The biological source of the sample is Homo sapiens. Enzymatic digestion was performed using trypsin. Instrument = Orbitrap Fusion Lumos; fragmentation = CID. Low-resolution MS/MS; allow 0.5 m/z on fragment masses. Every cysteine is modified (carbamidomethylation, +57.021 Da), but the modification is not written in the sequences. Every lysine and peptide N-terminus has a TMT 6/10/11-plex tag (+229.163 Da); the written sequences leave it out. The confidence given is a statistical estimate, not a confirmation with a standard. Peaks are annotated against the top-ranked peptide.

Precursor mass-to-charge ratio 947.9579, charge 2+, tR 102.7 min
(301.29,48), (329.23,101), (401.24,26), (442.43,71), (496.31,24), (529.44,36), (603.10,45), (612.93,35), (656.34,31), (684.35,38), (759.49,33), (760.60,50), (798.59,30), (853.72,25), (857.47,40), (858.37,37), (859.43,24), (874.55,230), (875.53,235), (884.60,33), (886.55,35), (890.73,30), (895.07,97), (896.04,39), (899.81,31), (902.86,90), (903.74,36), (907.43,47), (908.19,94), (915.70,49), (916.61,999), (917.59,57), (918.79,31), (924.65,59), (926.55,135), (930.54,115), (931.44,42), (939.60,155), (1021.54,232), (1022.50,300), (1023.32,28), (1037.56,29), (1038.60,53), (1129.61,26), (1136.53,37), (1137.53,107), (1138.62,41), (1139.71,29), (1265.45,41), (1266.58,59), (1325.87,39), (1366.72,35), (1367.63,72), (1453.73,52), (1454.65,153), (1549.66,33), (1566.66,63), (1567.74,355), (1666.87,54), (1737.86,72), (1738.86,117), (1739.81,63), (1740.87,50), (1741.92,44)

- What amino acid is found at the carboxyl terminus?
  Arginine (R).

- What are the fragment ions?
  496.31 y4
656.34 y5 +C
1021.54 y8 +YTT
1136.53 y9 +D
1265.45 y10 +E
1366.72 y11 +T
1453.73 y12 +S
1566.66 y13 +L
329.23 b1 +V
442.43 b2 +L
529.44 b3 +S
759.49 b5 +TE
874.55 b6 +D
1037.56 b7 +Y
1138.62 b8 +T
1549.66 y13-NH3
857.47 b6-NH3
301.29 a1
1139.71 b8 M+1

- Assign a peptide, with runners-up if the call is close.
  VLSTEDYTTCFSSR
Assignment confidence: near certain, 99%

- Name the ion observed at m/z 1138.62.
  m/z 1138.62: b8, the first 8 residues (VLSTEDYT), charge 1+.

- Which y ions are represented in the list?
  y4, y5, y8, y9, y10, y11, y12 and y13.